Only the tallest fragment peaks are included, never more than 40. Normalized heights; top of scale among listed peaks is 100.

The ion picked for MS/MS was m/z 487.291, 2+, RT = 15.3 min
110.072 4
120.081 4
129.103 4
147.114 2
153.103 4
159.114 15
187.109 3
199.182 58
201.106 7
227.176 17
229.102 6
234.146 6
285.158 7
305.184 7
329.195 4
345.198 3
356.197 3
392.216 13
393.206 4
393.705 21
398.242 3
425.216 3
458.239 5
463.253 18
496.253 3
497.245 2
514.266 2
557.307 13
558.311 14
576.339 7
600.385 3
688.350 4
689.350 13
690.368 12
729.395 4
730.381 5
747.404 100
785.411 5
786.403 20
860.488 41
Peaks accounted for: y1 147.114, y2 234.146, y3 305.184, y4 392.216, y5 463.253, y6 576.339, y8 747.404, y9 860.488, b2 227.176, b4 398.242, y1-H2O 129.103, y8-H2O 729.395, y8-NH3 730.381, a2 199.182, int LGN 285.158, int GNIA 356.197
Putative peptide: ILGNIASASK
Estimated confidence: very high, 99%
Mods: none; Formula: C42H76N12O14; Calculated monoisotopic mass: 972.5604 Da; Matched intensity: 63%; Bonds covered: 8 of 9; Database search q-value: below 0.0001; Protein: Chemotaxis protein (C3Y92_11460, A0A4P6HKU2); Neutral mass: 972.567 Da; Stretches of unproven order: G3-N4
Apparently also in the isolation window: SVPMVEGPR, charge 2, m/z 486.25; its peaks: b2 187.109, y3 329.195, y4 458.239, y5 557.307, y6 688.350

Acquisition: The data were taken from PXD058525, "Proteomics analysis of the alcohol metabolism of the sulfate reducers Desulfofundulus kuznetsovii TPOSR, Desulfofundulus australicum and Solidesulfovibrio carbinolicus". Conditions of this sample: material: cells; genotype: wild type; treatment: electron donor: ethanol; dose: 20 mM; medium: sulfate basal medium with cobalt and vitamin B12; time: mid-exponential phase. Proteins were digested with trypsin. Note that the data were acquired on Orbitrap Exploris 480 with HCD fragmentation.